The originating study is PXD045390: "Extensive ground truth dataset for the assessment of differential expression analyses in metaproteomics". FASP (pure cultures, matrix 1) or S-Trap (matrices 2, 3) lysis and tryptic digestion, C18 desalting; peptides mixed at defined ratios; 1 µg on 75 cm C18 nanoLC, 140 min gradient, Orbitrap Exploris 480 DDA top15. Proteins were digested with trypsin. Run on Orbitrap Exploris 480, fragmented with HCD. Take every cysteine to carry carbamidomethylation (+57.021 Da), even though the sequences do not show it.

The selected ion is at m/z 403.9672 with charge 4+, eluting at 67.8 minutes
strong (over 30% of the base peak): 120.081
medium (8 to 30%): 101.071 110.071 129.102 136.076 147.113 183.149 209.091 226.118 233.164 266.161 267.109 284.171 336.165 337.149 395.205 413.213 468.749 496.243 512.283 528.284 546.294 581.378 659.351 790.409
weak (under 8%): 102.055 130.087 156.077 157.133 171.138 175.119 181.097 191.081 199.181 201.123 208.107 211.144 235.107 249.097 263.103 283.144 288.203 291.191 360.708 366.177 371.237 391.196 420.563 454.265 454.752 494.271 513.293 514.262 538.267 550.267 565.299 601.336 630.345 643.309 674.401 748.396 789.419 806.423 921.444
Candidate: QPQPLKDFFVEHK
Assignment confidence: 99%
Formula: C76H113N19O20
Calculated monoisotopic mass: 1611.8409 Da
Precursor error: -0.8 ppm
Intensity explained: 71%
Cleavages seen: 9 of 12
Fragment matches:
a(1) 101.071
imm(E) 102.055
imm(H) 110.071
imm(F) 120.081
y(1)-18 129.102
y(1)-17 130.087
y(1) 147.113
internal PL-28 183.149
b(2)-18 208.107
b(2)-17 209.091
internal PL 211.144
b(2) 226.118
internal DF-28 235.107
internal EH-18 249.097
internal DF 263.103
y(2)-18 266.161
internal EH 267.109
y(2) 284.171
b(3)-18 336.165
b(3)-17 337.149
internal VEH 366.177
internal KDF 391.196
y(3)-18 395.205
y(3) 413.213
y(10)(3+) 420.563
internal PLKD 454.265
b(8)-18(2+) 468.749
y(4)-18 494.271
y(4) 512.283
internal KDFF 538.267
internal PLKDF 601.336
y(10)(2+) 630.345
y(5) 659.351
b(6)-18 674.401
b(7)-18 789.419
b(7)-17 790.409
y(6) 806.423
y(7) 921.444